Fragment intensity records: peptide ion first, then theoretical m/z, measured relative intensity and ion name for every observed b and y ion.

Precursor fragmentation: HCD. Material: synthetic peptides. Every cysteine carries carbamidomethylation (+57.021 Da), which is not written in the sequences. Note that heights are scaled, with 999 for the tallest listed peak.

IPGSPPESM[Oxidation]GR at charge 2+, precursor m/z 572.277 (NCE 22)
(211.144; 52) (b(2))
(268.166; 19) (b(3))
(355.198; 221) (b(4))
(395.182; 214) (y(7)^2+)
(438.698; 10) (y(8)^2+)
(452.250; 10) (b(5))
(466.208; 12) (y(4))
(467.208; 14) (y(9)^2+)
(515.735; 999) (y(10)^2+)
(678.346; 9) (b(7))
(692.303; 42) (y(6))
(789.356; 333) (y(7))
(876.388; 24) (y(8))
(933.409; 136) (y(9))
(1030.462; 25) (y(10))

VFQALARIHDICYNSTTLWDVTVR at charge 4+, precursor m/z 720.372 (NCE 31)
(175.119; 100) (y(1))
(247.144; 97) (b(2))
(274.187; 52) (y(2))
(375.235; 164) (y(3))
(388.208; 88) (y(6)^2+)
(393.735; 8) (b(7)^2+)
(444.751; 50) (y(7)^2+)
(446.240; 39) (b(4))
(474.303; 421) (y(4))
(475.587; 11) (b(12)^3+)
(518.806; 22) (b(9)^2+)
(559.324; 14) (b(5))
(567.956; 31) (b(14)^3+)
(576.320; 85) (b(10)^2+)
(589.330; 752) (y(5))
(596.966; 59) (b(15)^3+)
(632.862; 50) (b(11)^2+)
(646.336; 28) (y(11)^2+)
(664.332; 22) (b(17)^3+)
(712.877; 150) (b(12)^2+)
(775.410; 999) (y(6))
(786.462; 22) (b(7))
(794.409; 91) (b(13)^2+)
(802.395; 18) (b(20)^3+)
(851.430; 225) (b(14)^2+)
(864.425; 19) (y(14)^2+)
(888.494; 225) (y(7))
(894.946; 91) (b(15)^2+)
(899.546; 36) (b(8))
(945.470; 42) (b(16)^2+)
(989.541; 178) (y(8))
(995.994; 50) (b(17)^2+)
(1036.605; 46) (b(9))
(1052.536; 34) (b(18)^2+)
(1090.589; 30) (y(9))
(1151.632; 39) (b(10))
(1177.621; 16) (y(10))
(1264.716; 54) (b(11))

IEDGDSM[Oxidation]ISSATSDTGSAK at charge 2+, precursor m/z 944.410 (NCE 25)
(147.113; 76) (y(1))
(243.134; 99) (b(2))
(305.182; 56) (y(3))
(358.161; 98) (b(3))
(362.203; 59) (y(4))
(463.251; 167) (y(5))
(530.209; 113) (b(5))
(578.278; 62) (y(6))
(617.241; 57) (b(6))
(665.310; 343) (y(7))
(764.277; 208) (b(7))
(766.358; 294) (y(8))
(823.346; 272) (y(17)^2+)
(837.395; 286) (y(9))
(877.361; 210) (b(8))
(887.868; 111) (y(18)^2+)
(924.427; 375) (y(10))
(964.393; 62) (b(9))
(1011.459; 999) (y(11))
(1124.543; 333) (y(12))
(1271.578; 163) (y(13))
(1358.610; 165) (y(14))
(1645.686; 65) (y(17))

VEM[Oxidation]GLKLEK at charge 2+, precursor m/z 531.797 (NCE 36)
(147.113; 802) (y(1))
(229.118; 936) (b(2))
(276.155; 348) (y(2))
(344.224; 42) (y(6)^2+)
(376.154; 38) (b(3))
(389.239; 568) (y(3))
(417.741; 350) (y(7)^2+)
(433.175; 44) (b(4))
(482.263; 275) (y(8)^2+)
(517.334; 514) (y(4))
(546.259; 68) (b(5))
(630.419; 127) (y(5))
(687.440; 999) (y(6))
(834.475; 714) (y(7))
(963.518; 236) (y(8))

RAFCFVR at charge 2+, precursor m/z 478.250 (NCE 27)
(175.119; 999) (y(1))
(228.146; 39) (b(2))
(268.126; 71) (b(4)^2+)
(274.187; 40) (y(2))
(341.660; 59) (b(5)^2+)
(375.214; 47) (b(3))
(391.194; 27) (b(6)^2+)
(421.256; 44) (y(3))
(535.245; 276) (b(4))
(581.286; 63) (y(4))
(682.313; 484) (b(5))
(728.355; 197) (y(5))
(781.381; 648) (b(6))
(799.392; 455) (y(6))

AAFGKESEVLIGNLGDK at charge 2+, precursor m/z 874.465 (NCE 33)
(143.081; 50) (b(2))
(147.113; 131) (y(1))
(262.140; 144) (y(2))
(290.150; 82) (b(3))
(319.161; 408) (y(3))
(347.171; 116) (b(4))
(432.245; 292) (y(4))
(460.230; 11) (b(9)^2+)
(475.266; 94) (b(5))
(546.288; 149) (y(5))
(601.824; 12) (b(12)^2+)
(603.310; 999) (y(6))
(604.309; 416) (b(6))
(691.341; 73) (b(7))
(701.383; 131) (y(13)^2+)
(716.394; 465) (y(7))
(729.894; 131) (y(14)^2+)
(803.428; 224) (y(15)^2+)
(820.384; 127) (b(8))
(829.478; 463) (y(8))
(838.946; 37) (y(16)^2+)
(919.452; 180) (b(9))
(928.546; 253) (y(9))
(1032.536; 198) (b(10))
(1057.589; 143) (y(10))
(1144.621; 404) (y(11))
(1145.620; 294) (b(11))
(1202.642; 14) (b(12))
(1273.663; 390) (y(12))
(1316.684; 30) (b(13))
(1401.758; 59) (y(13))
(1458.780; 70) (y(14))

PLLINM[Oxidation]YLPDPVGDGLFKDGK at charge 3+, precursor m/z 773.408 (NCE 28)
(147.113; 163) (y(1))
(204.134; 305) (y(2))
(211.144; 609) (b(2))
(324.228; 371) (b(3))
(566.803; 999) (y(11)^2+)
(594.325; 169) (y(5))
(672.843; 864) (y(13)^2+)
(698.391; 203) (b(6))
(764.430; 433) (y(7))
(810.917; 173) (y(15)^2+)
(861.454; 524) (b(7))
(936.479; 477) (y(9))
(941.456; 524) (y(17)^2+)
(974.538; 542) (b(8))
(1132.600; 524) (y(11))
(1186.618; 313) (b(10))
(1344.679; 517) (y(13))

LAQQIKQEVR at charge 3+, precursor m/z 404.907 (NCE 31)
(175.119; 225) (y(1))
(185.128; 177) (b(2))
(274.187; 589) (y(2))
(313.187; 40) (b(3))
(330.195; 123) (y(5)^2+)
(386.737; 66) (y(6)^2+)
(403.230; 248) (y(3))
(441.246; 66) (b(4))
(450.767; 114) (y(7)^2+)
(514.796; 139) (y(8)^2+)
(531.289; 681) (y(4))
(550.315; 999) (y(9)^2+)
(554.330; 7) (b(5))
(659.383; 856) (y(5))
(772.468; 617) (y(6))
(900.526; 504) (y(7))

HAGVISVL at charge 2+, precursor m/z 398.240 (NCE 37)
(132.102; 679) (y(1))
(209.103; 913) (b(2))
(231.170; 47) (y(2))
(266.125; 455) (b(3))
(283.158; 28) (b(6)^2+)
(365.193; 999) (b(4))
(478.277; 222) (b(5))
(565.309; 108) (b(6))

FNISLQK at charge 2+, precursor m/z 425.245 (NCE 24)
(147.113; 183) (y(1))
(238.147; 3) (y(4)^2+)
(262.119; 912) (b(2))
(275.171; 127) (y(2))
(294.689; 14) (y(5)^2+)
(351.711; 11) (y(6)^2+)
(375.203; 60) (b(3))
(388.255; 200) (y(3))
(462.235; 21) (b(4))
(475.287; 728) (y(4))
(575.319; 15) (b(5))
(588.372; 999) (y(5))
(702.414; 592) (y(6))

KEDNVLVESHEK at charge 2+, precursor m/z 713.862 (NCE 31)
(147.113; 125) (y(1))
(258.145; 338) (b(2))
(276.155; 289) (y(2))
(373.172; 319) (b(3))
(413.214; 259) (y(3))
(487.215; 76) (b(4))
(500.246; 584) (y(4))
(576.288; 219) (b(10)^2+)
(585.293; 57) (y(10)^2+)
(586.283; 298) (b(5))
(629.289; 534) (y(5))
(640.810; 534) (b(11)^2+)
(649.815; 236) (y(11)^2+)
(699.367; 231) (b(6))
(728.357; 636) (y(6))
(798.436; 174) (b(7))
(841.441; 999) (y(7))
(927.478; 173) (b(8))
(940.510; 209) (y(8))
(1014.510; 193) (b(9))
(1054.553; 279) (y(9))
(1151.569; 154) (b(10))
(1169.580; 543) (y(10))
(1280.612; 127) (b(11))
(1298.622; 456) (y(11))

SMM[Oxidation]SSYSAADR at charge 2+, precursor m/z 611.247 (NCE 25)
(175.119; 81) (y(1))
(219.080; 211) (b(2))
(290.146; 64) (y(2))
(361.183; 106) (y(3))
(366.115; 249) (b(3))
(432.220; 137) (y(4))
(453.147; 88) (b(4))
(502.211; 850) (y(9)^2+)
(519.252; 433) (y(5))
(540.179; 55) (b(5))
(567.731; 145) (y(10)^2+)
(682.315; 486) (y(6))
(703.243; 24) (b(6))
(769.348; 420) (y(7))
(790.275; 16) (b(7))
(856.380; 999) (y(8))
(861.312; 7) (b(8))
(932.349; 9) (b(9))
(1003.415; 500) (y(9))
(1047.376; 5) (b(10))

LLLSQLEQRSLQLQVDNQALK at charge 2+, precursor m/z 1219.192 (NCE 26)
(147.113; 61) (y(1))
(331.234; 163) (y(3))
(459.293; 110) (y(4))
(573.336; 999) (y(5))
(688.362; 241) (y(6))
(787.431; 234) (y(7))
(797.477; 138) (b(7))
(875.515; 149) (b(15)^2+)
(915.489; 285) (y(8))
(1006.050; 130) (y(17)^2+)
(1028.573; 127) (y(9))
(1054.079; 189) (b(18)^2+)
(1081.636; 197) (b(9))
(1089.598; 664) (b(19)^2+)
(1106.108; 150) (y(19)^2+)
(1146.140; 128) (b(20)^2+)
(1281.753; 195) (b(11))
(1356.748; 114) (y(12))
(1409.811; 356) (b(12))
(1522.895; 447) (b(13))
(1640.908; 118) (y(14))
(1650.954; 391) (b(14))
(1750.022; 254) (b(15))
(1865.049; 757) (b(16))

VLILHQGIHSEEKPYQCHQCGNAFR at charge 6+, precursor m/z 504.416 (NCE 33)
(175.119; 401) (y(1))
(213.160; 347) (b(2))
(322.187; 270) (y(2))
(326.244; 18) (b(3))
(362.663; 38) (y(6)^2+)
(393.224; 364) (y(3))
(426.693; 159) (y(7)^2+)
(495.222; 194) (y(8)^2+)
(507.267; 252) (y(4))
(513.219; 218) (y(12)^3+)
(555.917; 52) (y(13)^3+)
(564.289; 832) (y(5))
(575.237; 203) (y(9)^2+)
(598.931; 36) (y(14)^3+)
(639.267; 120) (y(10)^2+)
(641.946; 37) (y(15)^3+)
(670.956; 196) (y(16)^3+)
(716.643; 236) (y(17)^3+)
(720.798; 263) (y(11)^2+)
(724.320; 836) (y(6))
(769.325; 999) (y(12)^2+)
(773.344; 181) (y(19)^3+)
(816.031; 103) (y(20)^3+)
(833.372; 153) (y(13)^2+)
(852.378; 388) (y(7))
(861.717; 65) (y(21)^3+)
(897.894; 88) (y(14)^2+)
(962.415; 50) (y(15)^2+)
(989.437; 130) (y(8))
(1005.931; 122) (y(16)^2+)
(1074.460; 37) (y(17)^2+)
(1149.468; 101) (y(9))